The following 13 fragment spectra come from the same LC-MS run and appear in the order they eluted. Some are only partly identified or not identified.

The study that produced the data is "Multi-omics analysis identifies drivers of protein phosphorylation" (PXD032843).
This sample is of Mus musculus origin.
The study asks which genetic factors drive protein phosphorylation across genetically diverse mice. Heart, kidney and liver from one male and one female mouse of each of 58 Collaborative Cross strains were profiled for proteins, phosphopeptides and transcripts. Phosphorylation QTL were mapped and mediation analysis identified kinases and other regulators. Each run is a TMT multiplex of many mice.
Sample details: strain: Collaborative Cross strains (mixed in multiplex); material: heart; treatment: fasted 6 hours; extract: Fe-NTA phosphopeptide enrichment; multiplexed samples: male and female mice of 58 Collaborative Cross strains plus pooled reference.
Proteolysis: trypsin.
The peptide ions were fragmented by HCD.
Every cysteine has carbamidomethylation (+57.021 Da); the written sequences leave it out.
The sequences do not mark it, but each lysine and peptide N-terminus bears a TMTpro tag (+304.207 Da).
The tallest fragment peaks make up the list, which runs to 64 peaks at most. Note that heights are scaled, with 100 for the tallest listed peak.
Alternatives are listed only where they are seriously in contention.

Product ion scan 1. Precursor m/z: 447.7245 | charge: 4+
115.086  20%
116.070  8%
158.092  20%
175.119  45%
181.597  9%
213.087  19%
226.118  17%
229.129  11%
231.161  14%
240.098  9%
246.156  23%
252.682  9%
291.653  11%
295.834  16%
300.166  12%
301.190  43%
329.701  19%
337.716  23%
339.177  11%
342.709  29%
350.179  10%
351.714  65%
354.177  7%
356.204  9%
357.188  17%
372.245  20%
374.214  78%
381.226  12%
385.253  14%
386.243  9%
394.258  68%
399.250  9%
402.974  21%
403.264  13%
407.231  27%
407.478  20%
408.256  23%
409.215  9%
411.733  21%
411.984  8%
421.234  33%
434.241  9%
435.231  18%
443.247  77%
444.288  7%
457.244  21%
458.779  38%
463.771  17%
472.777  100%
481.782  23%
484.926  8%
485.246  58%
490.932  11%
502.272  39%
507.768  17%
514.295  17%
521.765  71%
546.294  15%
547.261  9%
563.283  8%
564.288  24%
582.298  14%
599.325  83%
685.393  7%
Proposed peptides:
  RAS(ph)TIEM(ox)PQQAR - high, 98%
Fragment annotation: {"175.119": "y1", "246.156": "y2", "374.214": "y3", "502.272": "y4", "599.325": "y5", "300.166": "y5^2", "231.161": "b1^2", "350.179": "b3^2", "457.244": "b5^2", "521.765": "b6^2", "158.092": "y1-NH3", "229.129": "y2-NH3", "356.204": "y3-H2O", "357.188": "y3-NH3", "485.246": "y4-NH3", "582.298": "y5-NH3", "291.653": "y5-NH3^2", "301.190": "b3-H3PO4^2", "351.714": "b4-H3PO4^2", "408.256": "b5-H3PO4^2", "472.777": "b6-H3PO4^2", "546.294": "b7-H3PO4^2", "226.118": "internal-PQ", "354.177": "internal-PQQ"}

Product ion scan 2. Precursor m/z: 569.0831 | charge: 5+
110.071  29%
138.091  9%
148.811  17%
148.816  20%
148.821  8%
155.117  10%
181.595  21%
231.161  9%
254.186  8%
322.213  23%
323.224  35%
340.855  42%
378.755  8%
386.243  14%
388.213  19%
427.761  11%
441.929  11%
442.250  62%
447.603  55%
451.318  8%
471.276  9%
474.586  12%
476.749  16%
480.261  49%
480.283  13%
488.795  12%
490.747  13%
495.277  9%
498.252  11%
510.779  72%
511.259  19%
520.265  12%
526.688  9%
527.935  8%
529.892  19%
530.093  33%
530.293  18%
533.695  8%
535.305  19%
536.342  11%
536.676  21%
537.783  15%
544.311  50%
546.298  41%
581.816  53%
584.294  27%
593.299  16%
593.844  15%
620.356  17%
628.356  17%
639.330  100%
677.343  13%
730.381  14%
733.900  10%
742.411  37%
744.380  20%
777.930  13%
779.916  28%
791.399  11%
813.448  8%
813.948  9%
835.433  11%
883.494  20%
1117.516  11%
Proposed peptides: unidentified

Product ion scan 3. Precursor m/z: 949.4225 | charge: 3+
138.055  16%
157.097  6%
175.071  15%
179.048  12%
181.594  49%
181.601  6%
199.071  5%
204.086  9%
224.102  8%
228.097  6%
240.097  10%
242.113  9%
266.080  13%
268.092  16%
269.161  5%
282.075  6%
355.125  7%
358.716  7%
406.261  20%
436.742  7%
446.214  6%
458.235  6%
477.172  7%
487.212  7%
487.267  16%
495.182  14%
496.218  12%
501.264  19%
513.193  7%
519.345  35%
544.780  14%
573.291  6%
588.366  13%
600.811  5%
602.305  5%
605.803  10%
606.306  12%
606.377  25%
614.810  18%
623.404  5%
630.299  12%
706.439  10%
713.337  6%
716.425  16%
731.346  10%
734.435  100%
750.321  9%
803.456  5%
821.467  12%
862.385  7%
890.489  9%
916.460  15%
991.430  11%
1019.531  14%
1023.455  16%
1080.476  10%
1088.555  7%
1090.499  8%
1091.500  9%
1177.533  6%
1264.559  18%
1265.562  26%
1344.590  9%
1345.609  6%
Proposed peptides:
  TLSQSS(ph)ESGTLPSGPPGHTM(ox)EVSC - medium, 65%
  TLSQSSES(ph)GTLPSGPPGHTM(ox)EVSC - very low, 15%
Fragment annotation, taking the likeliest candidate: {"179.048": "y1", "266.080": "y2", "406.261": "b1", "519.345": "b2", "606.377": "b3", "734.435": "b4", "821.467": "b5", "588.366": "b3-H2O", "716.425": "b4-H2O", "803.456": "b5-H2O", "890.489": "b6-H3PO4", "1019.531": "b7-H3PO4", "1344.590": "b10-H2O", "706.439": "a4", "224.102": "internal-PSG-H2O", "242.113": "internal-PSG"}

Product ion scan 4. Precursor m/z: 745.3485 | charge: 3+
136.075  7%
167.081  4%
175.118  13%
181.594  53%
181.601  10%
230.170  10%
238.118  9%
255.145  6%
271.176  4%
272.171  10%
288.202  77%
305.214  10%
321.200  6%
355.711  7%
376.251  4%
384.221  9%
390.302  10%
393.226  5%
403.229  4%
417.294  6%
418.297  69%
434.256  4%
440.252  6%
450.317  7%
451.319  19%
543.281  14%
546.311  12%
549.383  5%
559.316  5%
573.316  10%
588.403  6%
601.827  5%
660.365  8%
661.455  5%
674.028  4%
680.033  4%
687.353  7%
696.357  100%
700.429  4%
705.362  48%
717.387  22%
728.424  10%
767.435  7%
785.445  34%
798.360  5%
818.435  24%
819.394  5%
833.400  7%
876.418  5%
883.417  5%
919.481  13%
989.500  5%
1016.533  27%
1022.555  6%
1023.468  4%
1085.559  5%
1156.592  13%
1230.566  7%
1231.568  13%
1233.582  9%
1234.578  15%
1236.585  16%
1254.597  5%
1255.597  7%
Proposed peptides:
  LPS(ph)GSGPAS(ph)PTTGSAVDIR - medium, 80%
  LPSGS(ph)GPAS(ph)PTTGSAVDIR - very low, 20%
Fragment annotation, taking the likeliest candidate: {"175.118": "y1", "288.202": "y2", "403.229": "y3", "660.365": "y6", "717.387": "y7", "818.435": "y8", "919.481": "y9", "1016.533": "y10", "418.297": "b1", "883.417": "b6", "271.176": "y2-NH3", "1085.559": "y11-H3PO4", "543.281": "y11-H3PO4^2", "1156.592": "y12-H3PO4", "728.424": "b5-H3PO4", "785.445": "b6-H3PO4", "390.302": "a1", "305.214": "tag ion"}

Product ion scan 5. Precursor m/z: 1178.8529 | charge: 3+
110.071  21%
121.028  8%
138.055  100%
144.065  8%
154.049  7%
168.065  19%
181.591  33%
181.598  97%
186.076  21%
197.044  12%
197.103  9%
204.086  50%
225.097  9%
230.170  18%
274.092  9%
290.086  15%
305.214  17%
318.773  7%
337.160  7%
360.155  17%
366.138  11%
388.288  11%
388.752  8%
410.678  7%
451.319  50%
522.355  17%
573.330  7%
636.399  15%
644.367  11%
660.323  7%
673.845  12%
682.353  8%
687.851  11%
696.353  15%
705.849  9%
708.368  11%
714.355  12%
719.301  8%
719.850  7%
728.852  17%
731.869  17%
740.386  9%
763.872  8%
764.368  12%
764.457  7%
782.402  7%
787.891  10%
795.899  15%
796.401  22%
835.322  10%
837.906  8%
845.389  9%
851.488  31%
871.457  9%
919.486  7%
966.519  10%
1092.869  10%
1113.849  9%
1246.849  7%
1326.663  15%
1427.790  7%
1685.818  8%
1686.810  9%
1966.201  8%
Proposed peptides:
  M(ox)GQAGS(ph)TISNS(ph)HAQPFDFPDDSQNAK - very low, 25%
  M(ox)GQAGS(ph)TIS(ph)NSHAQPFDFPDDSQNAK - very low, 25%
  M(ox)GQAGS(ph)T(ph)ISNSHAQPFDFPDDSQNAK - very low, 15%
  M(ox)GQAGST(ph)ISNS(ph)HAQPFDFPDDSQNAK - very low, 5%
Fragment annotation, taking the likeliest candidate: {"451.319": "y1", "522.355": "y2", "636.399": "y3", "764.457": "y4", "851.488": "y5", "966.519": "y6", "708.368": "b4", "573.330": "b3-CH4SO", "644.367": "b4-CH4SO", "110.071": "Imm-H", "305.214": "tag ion"}

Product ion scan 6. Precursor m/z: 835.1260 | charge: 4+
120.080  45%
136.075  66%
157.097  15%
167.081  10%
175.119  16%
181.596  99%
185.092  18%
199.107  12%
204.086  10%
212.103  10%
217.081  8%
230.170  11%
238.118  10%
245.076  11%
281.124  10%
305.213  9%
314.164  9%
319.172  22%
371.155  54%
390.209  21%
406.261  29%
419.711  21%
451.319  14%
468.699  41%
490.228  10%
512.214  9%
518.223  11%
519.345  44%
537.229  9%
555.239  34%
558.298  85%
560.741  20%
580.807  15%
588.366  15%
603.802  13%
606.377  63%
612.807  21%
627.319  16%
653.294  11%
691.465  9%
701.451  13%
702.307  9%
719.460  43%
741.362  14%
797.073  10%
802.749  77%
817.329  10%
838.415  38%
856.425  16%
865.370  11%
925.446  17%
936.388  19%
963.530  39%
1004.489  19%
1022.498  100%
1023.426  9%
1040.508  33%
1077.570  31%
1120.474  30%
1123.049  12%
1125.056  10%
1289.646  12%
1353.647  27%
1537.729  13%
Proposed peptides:
  TISIDENM(ox)EPSPTGDFYPSPNS(ph)PAAGSR - high, 99%
Fragment annotation: {"175.119": "y1", "319.172": "y3", "390.209": "y4", "558.298": "y6", "936.388": "y9", "468.699": "y9^2", "1023.426": "y10", "512.214": "y10^2", "1120.474": "y11", "560.741": "y11^2", "406.261": "b1", "519.345": "b2", "606.377": "b3", "719.460": "b4", "963.530": "b6", "1077.570": "b7", "1353.647": "b9", "1537.729": "b11", "627.319": "y7-H3PO4", "314.164": "y7-H3PO4^2", "741.362": "y8-H3PO4", "838.415": "y9-H3PO4", "419.711": "y9-H3PO4^2", "925.446": "y10-H3PO4", "1022.498": "y11-H3PO4", "588.366": "b3-H2O", "701.451": "b4-H2O", "1289.646": "b9-CH4SO", "691.465": "a4", "157.097": "internal-PS-CO", "167.081": "internal-PS-H2O", "185.092": "internal-PS", "199.107": "internal-PT", "212.103": "internal-PN", "217.081": "internal-DE-CO", "245.076": "internal-DE", "371.155": "internal-PTGD", "518.223": "internal-PTGDF", "555.239": "internal-PSPTGD", "120.080": "Imm-F", "136.075": "Imm-Y", "305.213": "tag ion"}

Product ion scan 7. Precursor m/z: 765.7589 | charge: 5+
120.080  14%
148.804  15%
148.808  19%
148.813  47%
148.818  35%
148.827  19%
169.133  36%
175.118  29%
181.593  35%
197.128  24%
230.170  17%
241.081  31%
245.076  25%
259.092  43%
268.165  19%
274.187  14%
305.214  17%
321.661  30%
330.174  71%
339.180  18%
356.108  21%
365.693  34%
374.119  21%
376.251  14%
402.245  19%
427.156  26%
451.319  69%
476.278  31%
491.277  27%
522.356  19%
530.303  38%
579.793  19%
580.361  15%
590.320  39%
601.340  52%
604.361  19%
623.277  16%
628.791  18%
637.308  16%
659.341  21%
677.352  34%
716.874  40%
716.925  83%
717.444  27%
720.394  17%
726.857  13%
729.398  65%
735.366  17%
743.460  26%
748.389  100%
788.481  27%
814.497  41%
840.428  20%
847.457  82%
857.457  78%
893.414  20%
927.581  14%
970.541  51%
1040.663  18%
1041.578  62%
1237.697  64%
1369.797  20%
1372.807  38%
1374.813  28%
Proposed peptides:
  GNNSAVGS(ph)NADLTIEEDEEEEPVALQQAQQVR - fairly high, 90%
Fragment annotation: {"175.118": "y1", "274.187": "y2", "402.245": "y3", "530.303": "y4", "601.340": "y5", "729.398": "y6", "857.457": "y7", "970.541": "y8", "1041.578": "y9", "1237.697": "y11", "476.278": "b2", "590.320": "b3", "677.352": "b4", "748.389": "b5", "847.457": "b6", "840.428": "y7-NH3", "659.341": "b4-H2O", "720.394": "a5", "268.165": "internal-PVA", "356.108": "internal-EED-H2O", "374.119": "internal-EED", "305.214": "tag ion"}

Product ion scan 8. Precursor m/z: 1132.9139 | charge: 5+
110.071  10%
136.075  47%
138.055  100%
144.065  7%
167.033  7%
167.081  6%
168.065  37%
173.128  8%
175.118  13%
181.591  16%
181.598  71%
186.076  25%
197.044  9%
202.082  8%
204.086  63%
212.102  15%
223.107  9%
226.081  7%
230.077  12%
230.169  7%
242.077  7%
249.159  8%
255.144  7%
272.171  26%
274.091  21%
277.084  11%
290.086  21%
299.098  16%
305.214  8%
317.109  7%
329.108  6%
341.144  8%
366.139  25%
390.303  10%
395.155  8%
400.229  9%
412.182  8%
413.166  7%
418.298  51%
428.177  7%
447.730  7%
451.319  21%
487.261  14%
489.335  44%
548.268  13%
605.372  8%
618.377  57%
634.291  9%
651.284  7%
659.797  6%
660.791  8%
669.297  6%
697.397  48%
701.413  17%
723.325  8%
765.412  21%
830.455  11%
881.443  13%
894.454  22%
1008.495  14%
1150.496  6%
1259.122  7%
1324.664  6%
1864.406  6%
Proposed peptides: not identified

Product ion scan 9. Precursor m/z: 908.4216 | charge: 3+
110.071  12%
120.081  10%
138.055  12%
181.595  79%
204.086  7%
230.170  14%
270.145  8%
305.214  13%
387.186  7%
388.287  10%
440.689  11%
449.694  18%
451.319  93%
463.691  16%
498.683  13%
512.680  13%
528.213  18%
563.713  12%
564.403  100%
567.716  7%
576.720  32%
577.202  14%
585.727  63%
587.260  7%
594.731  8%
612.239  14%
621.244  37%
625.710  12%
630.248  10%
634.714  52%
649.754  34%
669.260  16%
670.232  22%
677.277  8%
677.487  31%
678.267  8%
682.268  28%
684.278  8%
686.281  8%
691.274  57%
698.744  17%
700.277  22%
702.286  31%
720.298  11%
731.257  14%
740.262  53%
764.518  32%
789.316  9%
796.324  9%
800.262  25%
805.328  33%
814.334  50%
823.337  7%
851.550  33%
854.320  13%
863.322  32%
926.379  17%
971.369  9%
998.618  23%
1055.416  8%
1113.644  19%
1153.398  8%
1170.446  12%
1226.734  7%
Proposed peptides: unassigned

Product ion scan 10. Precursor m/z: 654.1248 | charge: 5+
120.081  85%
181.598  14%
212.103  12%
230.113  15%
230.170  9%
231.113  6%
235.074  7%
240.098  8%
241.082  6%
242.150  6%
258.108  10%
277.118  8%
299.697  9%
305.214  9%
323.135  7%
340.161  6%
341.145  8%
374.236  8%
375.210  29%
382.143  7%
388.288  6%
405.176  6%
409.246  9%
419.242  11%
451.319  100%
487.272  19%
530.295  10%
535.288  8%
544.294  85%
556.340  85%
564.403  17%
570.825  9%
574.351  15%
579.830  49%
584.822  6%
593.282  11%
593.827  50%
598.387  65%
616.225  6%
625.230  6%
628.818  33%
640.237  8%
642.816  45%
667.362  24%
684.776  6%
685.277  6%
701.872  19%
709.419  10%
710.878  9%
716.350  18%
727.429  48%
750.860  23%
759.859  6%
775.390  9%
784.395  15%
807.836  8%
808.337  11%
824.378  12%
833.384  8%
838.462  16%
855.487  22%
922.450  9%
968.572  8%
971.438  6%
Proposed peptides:
  RIEGGSS(ph)NVFSM(ox)FEQTQIQEFK - low, 55%
  RIEGGS(ph)SNVFSM(ox)FEQTQIQEFK - low, 40%
Fragment annotation, taking the likeliest candidate: {"451.319": "y1", "598.387": "y2", "299.697": "y2^2", "727.429": "y3", "855.487": "y4", "968.572": "y5", "409.246": "b5^2", "593.282": "b8^2", "642.816": "b9^2", "716.350": "b10^2", "759.859": "b11^2", "833.384": "b12^2", "971.438": "b14^2", "709.419": "y3-H2O", "838.462": "y4-NH3", "419.242": "y4-H2O^2", "487.272": "b7-H3PO4^2", "544.294": "b8-H3PO4^2", "593.827": "b9-H3PO4^2", "667.362": "b10-H3PO4^2", "710.878": "b11-H3PO4^2", "750.860": "b11-H2O^2", "784.395": "b12-H3PO4^2", "824.378": "b12-H2O^2", "922.450": "b14-H3PO4^2", "212.103": "internal-QT-H2O", "230.113": "internal-QT", "235.074": "internal-SM(ox)", "240.098": "internal-EQ-H2O", "242.150": "internal-QI", "258.108": "internal-EQ", "277.118": "internal-FE", "382.143": "internal-FSM(ox)", "405.176": "internal-FEQ", "120.081": "Imm-F", "305.214": "tag ion"}

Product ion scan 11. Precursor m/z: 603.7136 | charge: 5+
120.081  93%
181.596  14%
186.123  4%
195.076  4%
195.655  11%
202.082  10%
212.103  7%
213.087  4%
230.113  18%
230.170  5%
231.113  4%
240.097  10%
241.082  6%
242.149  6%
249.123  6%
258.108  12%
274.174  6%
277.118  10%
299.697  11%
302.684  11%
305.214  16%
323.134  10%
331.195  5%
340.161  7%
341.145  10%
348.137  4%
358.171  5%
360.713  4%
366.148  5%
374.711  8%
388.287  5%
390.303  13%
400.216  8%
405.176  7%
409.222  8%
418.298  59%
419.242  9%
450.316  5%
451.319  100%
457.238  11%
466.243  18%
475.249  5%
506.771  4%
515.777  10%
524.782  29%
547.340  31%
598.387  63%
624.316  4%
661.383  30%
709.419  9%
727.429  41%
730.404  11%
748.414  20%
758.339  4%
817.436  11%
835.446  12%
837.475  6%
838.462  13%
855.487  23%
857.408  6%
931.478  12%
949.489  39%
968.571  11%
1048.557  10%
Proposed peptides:
  IEGGSSNVFSMFEQTQIQEFK - high, 99%
Fragment annotation: {"451.319": "y1", "598.387": "y2", "299.697": "y2^2", "727.429": "y3", "855.487": "y4", "968.571": "y5", "418.298": "b1", "547.340": "b2", "661.383": "b4", "748.414": "b5", "835.446": "b6", "949.489": "b7", "1048.557": "b8", "709.419": "y3-H2O", "837.475": "y4-H2O", "838.462": "y4-NH3", "419.242": "y4-H2O^2", "730.404": "b5-H2O", "817.436": "b6-H2O", "931.478": "b7-H2O", "390.303": "a1", "202.082": "internal-SN", "212.103": "internal-QT-H2O", "230.113": "internal-QT", "240.097": "internal-EQ-H2O", "242.149": "internal-QI", "249.123": "internal-FE-CO", "258.108": "internal-EQ", "277.118": "internal-FE", "340.161": "internal-QTQ-H2O", "348.137": "internal-FSM-H2O", "358.171": "internal-QTQ", "366.148": "internal-FSM", "405.176": "internal-FEQ", "120.081": "Imm-F", "305.214": "tag ion"}

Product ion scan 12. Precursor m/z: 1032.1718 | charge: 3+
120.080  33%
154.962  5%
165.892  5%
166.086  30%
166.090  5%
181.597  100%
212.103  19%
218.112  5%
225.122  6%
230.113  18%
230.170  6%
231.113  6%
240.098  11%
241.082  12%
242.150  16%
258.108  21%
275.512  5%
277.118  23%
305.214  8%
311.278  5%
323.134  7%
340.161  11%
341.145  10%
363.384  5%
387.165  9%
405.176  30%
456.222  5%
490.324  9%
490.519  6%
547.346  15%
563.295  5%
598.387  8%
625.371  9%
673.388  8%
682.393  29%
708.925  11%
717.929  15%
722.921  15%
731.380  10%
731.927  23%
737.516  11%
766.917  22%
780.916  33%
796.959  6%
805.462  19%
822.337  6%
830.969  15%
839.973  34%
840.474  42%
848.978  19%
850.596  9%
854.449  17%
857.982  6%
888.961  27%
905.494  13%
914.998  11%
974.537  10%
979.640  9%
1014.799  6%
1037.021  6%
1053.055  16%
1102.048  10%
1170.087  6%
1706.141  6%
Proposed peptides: no peptide assigned

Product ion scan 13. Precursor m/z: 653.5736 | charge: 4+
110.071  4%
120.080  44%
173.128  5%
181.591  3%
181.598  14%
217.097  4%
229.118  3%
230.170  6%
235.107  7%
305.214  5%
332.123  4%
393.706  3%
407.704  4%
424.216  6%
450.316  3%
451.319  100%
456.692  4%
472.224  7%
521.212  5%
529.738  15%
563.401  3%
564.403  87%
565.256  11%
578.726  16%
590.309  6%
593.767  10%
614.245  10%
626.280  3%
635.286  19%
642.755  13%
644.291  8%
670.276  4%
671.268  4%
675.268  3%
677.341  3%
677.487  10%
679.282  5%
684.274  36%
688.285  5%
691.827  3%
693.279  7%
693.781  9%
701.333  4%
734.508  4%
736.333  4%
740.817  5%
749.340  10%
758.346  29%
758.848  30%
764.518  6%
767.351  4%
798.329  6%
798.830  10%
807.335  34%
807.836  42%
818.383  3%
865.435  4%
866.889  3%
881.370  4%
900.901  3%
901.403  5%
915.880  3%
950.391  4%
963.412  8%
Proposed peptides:
  T(ph)SDSHEDAGTLDFSSLLK - medium, 70%
  TS(ph)DSHEDAGTLDFSSLLK - very low, 25%
Fragment annotation, taking the likeliest candidate: {"451.319": "y1", "564.403": "y2", "677.487": "y3", "764.518": "y4", "688.285": "b3", "456.692": "b5^2", "521.212": "b6^2", "578.726": "b7^2", "614.245": "b8^2", "642.755": "b9^2", "693.279": "b10^2", "807.335": "b12^2", "590.309": "b3-H3PO4", "670.276": "b3-H2O", "677.341": "b4-H3PO4", "407.704": "b5-H3PO4^2", "472.224": "b6-H3PO4^2", "529.738": "b7-H3PO4^2", "565.256": "b8-H3PO4^2", "593.767": "b9-H3PO4^2", "644.291": "b10-H3PO4^2", "684.274": "b10-H2O^2", "740.817": "b11-H2O^2", "758.346": "b12-H3PO4^2", "798.329": "b12-H2O^2", "217.097": "internal-FS-H2O", "229.118": "internal-LD", "235.107": "internal-FS", "110.071": "Imm-H", "120.080": "Imm-F", "305.214": "tag ion", "693.781": "b10^2+i", "758.848": "b12-H3PO4^2+i", "798.830": "b12-H2O^2+i", "807.836": "b12^2+i"}